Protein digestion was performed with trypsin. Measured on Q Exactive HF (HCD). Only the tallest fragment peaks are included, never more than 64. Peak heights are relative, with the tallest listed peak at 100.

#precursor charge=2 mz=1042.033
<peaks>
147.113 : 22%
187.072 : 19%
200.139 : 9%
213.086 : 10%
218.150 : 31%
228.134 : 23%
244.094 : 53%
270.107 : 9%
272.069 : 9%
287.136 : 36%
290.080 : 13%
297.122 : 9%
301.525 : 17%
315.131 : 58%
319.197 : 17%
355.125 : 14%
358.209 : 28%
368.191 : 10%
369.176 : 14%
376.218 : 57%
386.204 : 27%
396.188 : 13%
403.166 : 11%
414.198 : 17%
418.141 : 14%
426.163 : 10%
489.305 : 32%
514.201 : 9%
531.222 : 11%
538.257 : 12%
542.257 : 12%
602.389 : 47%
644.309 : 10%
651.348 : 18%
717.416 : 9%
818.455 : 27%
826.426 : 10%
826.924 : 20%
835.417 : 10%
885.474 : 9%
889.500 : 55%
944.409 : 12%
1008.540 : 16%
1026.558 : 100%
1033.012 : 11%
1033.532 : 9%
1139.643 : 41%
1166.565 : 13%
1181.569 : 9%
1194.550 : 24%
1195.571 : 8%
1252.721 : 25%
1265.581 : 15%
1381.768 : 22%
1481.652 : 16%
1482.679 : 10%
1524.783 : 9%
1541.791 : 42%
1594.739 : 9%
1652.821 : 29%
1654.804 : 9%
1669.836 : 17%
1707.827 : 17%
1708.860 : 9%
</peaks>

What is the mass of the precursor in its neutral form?
2082.051 Da = 2 × (m/z − 1.00728).

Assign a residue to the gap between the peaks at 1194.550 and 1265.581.
Gap: 71.031 | Match: alanine (A) | Residue mass: 71.037

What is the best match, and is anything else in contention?
  GEGAVQC(+57.02)ELIHATDLLGTAK - 0.99

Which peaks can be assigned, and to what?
[(1026.558, "y10"), (315.131, "b4"), (376.218, "y4"), (889.500, "y9"), (244.094, "b3"), (602.389, "y6"), (1541.791, "y14"), (1139.643, "y11"), (287.136, "a4"), (489.305, "y5"), (218.150, "y2"), (1652.821, "y15-NH3"), (358.209, "y4-H2O"), (818.455, "y8"), (386.204, "a5"), (1252.721, "y12"), (1194.550, "b11"), (228.134, "internal VQ"), (1381.768, "y13"), (147.113, "y1"), (826.924, "y15-NH3++"), (187.072, "b2"), (1707.827, "b16"), (1669.836, "y15"), (414.198, "b5"), (319.197, "y3"), (1008.540, "y10-H2O"), (1481.652, "b14"), (1265.581, "b12"), (418.141, "internal QC(+57.02)E"), (1166.565, "a11"), (290.080, "internal C(+57.02)E"), (396.188, "b5-H2O"), (944.409, "b9"), (542.257, "b6"), (1033.012, "precursor-H2O++"), (403.166, "internal C(+57.02)EL"), (531.222, "internal QC(+57.02)EL"), (826.426, "y15-H2O++"), (835.417, "y15++"), (1033.532, "precursor-NH3++"), (297.122, "b4-H2O"), (1524.783, "y14-NH3"), (272.069, "internal C(+57.02)E-H2O"), (717.416, "y7"), (200.139, "y2-H2O"), (1594.739, "b15")]

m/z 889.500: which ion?
The peak at m/z 889.500 is y9: the last 9 residues (ATDLLGTAK), charge 1+.

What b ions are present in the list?
b2, b3, b4, b5, b6, b9, b11, b12, b14, b15 and b16.